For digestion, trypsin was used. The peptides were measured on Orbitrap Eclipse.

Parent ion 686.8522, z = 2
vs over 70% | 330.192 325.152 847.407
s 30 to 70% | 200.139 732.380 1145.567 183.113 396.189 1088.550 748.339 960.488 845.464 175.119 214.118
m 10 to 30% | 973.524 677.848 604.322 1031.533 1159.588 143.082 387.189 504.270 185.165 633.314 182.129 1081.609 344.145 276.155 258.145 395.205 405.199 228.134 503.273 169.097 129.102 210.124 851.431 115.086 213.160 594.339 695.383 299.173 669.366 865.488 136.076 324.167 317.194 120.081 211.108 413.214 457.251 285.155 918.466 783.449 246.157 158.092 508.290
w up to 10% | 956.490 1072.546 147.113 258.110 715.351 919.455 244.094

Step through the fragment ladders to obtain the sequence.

Taking the precursor at m/z 686.8522 with its charge of 2+, we get a neutral mass of 1371.690 Da.

The y series goes from the C-terminus, and its starting value is water plus a proton (19.018):
y1 175.119: +156.101 = R
y2 246.157: +71.038 = A
y3 317.194: +71.037 = A
y4 503.273: +186.079 = W
y5 604.322: +101.049 = T
y6 732.380: +128.058 = Q
y7 845.464: +113.084 = L/I
y8 973.524: +128.060 = Q
y9 1088.550: +115.026 = D
y10 1159.588: +71.038 = A
Spacing between the final y ion and MH+: 213.11 = maybe G + R, or N + V; order not shown

Series: b; read from: N-terminus; start: a proton (1.007):
b2 143.082: +142.075 = perhaps A + A
b3 214.118: +71.036 = A
b4 285.155: +71.037 = A

The steps fix [142.075]AADQLQTWAAR, where a mass stands for residues that they leave open. Leu and Ile weigh the same, so both are written L.

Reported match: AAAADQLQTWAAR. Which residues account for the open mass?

The gap of 142.075 is AA, calculated 142.074.
Its calculated mass is 1371.690 Da, and the precursor gives 1371.690.

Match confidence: 99%
Peak annotations: 175.119 -> y1 | 246.157 -> y2 | 317.194 -> y3 | 503.273 -> y4 | 604.322 -> y5 | 732.380 -> y6 | 845.464 -> y7 | 973.524 -> y8 | 1088.550 -> y9 | 1159.588 -> y10 | 143.082 -> b2 | 214.118 -> b3 | 285.155 -> b4 | 158.092 -> y1-NH3 | 715.351 -> y6-NH3 | 956.490 -> y8-NH3 | 115.086 -> a2 | 677.848 -> precursor-H2O 2+ | 258.110 -> internal AAD
Probable co-eluting peptide: QVNAIVDEVEEK [z=2] - 147.113 -> y1 | 228.134 -> b2 | 276.155 -> y2 | 405.199 -> y3 | 413.214 -> b4 | 504.270 -> y4 | 633.314 -> y5 | 748.339 -> y6 | 847.407 -> y7 | 960.488 -> y8 | 1031.533 -> y9 | 1145.567 -> y10